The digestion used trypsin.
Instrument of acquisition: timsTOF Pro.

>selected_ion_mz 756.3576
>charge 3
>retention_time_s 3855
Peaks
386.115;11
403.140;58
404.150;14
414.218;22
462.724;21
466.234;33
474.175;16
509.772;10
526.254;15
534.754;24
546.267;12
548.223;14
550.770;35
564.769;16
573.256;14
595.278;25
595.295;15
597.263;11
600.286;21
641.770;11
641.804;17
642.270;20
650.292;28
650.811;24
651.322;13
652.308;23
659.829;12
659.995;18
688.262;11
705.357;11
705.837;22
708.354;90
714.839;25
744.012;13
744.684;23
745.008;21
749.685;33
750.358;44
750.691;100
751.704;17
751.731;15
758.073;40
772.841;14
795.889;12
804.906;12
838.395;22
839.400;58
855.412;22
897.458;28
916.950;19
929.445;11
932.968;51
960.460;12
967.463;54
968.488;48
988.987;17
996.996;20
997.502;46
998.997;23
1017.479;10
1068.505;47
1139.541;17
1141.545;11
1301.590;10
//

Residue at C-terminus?
Lysine, symbol K.

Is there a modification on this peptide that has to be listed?
Yes, it bears carbamidomethylation on C1 and carbamidomethylation on C10.

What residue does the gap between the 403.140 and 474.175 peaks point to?
The peaks are 71.035 apart, matching alanine (A) with residue mass 71.037.

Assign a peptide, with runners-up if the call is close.
C(+57.02)NQAGKPVIC(+57.02)ATQMLESMTK
Reliability: 99%
Alternative assignments: none close

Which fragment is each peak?
ion	m/z
y4	466.234
y5	595.278
y6	708.354
y7	839.400
y8	967.463
y9	1068.505
y9++	534.754
y10	1139.541
y11++	650.292
y14++	804.906
y16++	897.458
y17++	932.968
y18++	996.996
b3	403.140
b4	474.175
b8	855.412
b9	968.488
b10++	564.769
b11++	600.286
b12++	650.811
b13++	714.839
y11-NH3++	641.770
y14-H2O++	795.889
b3-NH3	386.115
b6-NH3	642.270
b8-NH3	838.395
b12-H2O++	641.804
b13-H2O++	705.837
prec-H2O+++	750.358
prec-NH3+++	750.691
y18++ M+1	997.502